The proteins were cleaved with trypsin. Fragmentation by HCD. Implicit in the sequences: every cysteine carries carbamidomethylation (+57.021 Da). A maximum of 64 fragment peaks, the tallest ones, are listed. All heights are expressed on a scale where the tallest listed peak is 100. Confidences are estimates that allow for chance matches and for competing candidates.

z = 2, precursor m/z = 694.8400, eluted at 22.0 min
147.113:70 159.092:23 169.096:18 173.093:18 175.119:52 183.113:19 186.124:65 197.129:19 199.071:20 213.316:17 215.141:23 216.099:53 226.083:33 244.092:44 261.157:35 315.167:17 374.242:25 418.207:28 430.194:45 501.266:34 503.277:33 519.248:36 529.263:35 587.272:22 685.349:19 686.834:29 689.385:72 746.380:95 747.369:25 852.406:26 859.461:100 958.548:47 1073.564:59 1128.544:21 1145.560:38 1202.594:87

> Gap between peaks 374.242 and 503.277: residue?
Spacing 129.035 -> glutamate (E), residue mass 129.043.

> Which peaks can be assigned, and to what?
147.113 y1 +K | 261.157 y2 +N | 374.242 y3 +I | 503.277 y4 +E | 689.385 y6 +SV | 1145.560 y10 | 244.092 b2 +NE | 1128.544 y10-NH3 | 226.083 b2-H2O | 216.099 a2

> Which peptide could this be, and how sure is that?
NENDNISVEINK (firm, 99%)
Further peaks fit a co-eluting peptide: GKEDVINLTNER [z=2] - 175.119 y1 | 186.124 b2 | 315.167 b3 | 418.207 y3 | 430.194 b4 | 529.263 b5 | 746.380 y6 | 859.461 y7 | 1073.564 y9